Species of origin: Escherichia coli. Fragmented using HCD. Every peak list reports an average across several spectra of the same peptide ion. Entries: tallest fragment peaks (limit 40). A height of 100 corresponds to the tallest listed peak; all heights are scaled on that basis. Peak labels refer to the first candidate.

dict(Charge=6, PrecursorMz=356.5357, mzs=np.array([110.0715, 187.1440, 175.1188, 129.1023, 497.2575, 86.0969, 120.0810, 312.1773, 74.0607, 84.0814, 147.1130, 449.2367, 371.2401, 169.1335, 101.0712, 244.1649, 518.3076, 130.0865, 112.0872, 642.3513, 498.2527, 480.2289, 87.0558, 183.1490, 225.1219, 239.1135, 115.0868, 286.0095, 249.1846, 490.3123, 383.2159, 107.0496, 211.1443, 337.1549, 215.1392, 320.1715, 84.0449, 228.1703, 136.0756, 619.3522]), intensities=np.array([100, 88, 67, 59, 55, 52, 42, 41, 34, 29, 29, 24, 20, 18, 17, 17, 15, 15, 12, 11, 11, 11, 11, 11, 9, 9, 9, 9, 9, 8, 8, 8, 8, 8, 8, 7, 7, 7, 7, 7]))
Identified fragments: imm. T (74.0607), imm. L/I (86.0969), imm. N (87.0558), imm. H (110.0715), imm. R-17 (112.0872), imm. F (120.0810), imm. Y (136.0756), y(1) (175.1188), b(3) (371.2401), a(4) (490.3123), b(4) (518.3076), b(5) (619.3522)
Leading candidate: RLTFTHHRAYPGLVNVPR [0.90]
Modified residues: none
Chemical formula: C97H152N32O23
Calculated mass: 2133.1708 Da
Matched intensity: 41%
Source protein: Uncharacterized protein YidR (yidR, P31455)